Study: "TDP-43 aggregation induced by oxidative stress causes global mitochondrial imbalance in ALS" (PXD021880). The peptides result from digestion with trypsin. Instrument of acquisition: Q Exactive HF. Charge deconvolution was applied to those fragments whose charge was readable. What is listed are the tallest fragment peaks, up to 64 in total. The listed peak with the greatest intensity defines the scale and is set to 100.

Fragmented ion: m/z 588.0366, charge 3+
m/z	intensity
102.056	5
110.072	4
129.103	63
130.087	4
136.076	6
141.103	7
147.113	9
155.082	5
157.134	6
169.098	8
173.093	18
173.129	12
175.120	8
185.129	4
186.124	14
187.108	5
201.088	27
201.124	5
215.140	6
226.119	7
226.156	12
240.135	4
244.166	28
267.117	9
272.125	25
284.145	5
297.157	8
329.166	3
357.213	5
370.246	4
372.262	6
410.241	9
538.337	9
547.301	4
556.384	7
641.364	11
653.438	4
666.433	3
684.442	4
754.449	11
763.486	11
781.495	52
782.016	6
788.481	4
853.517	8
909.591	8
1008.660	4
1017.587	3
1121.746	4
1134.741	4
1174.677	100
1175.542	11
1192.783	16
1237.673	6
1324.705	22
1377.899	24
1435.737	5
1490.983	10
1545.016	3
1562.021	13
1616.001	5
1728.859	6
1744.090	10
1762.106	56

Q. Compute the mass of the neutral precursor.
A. Using (m/z − 1.00728) × 3, the mass is 1761.088 Da.

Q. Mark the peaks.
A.
129.103  y_1-H2O
1762.106  precursor
781.495  y_7
244.166  y_2
201.088  b_2
272.125  b_3
1377.899  y_12
173.093  a_2
1192.783  y_11
1562.021  y_14
226.156  y_2-H2O
754.449  b_7
641.364  b_6
1490.983  y_13
147.113  y_1
410.241  internal PQAI
538.337  internal PQAIK
853.517  b_8
909.591  y_8
297.157  internal PQA
556.384  y_5
372.262  y_3
1616.001  b_15
102.056  E immonium
1121.746  y_10
130.087  y_1-NH3
370.246  internal AIK[+57.0215]
1008.660  y_9
684.442  y_6

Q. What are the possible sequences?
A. AEAIK[+57.0215]ALVKPQAIKPK
Confidence in the match: 90%

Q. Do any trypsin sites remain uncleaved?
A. There are none.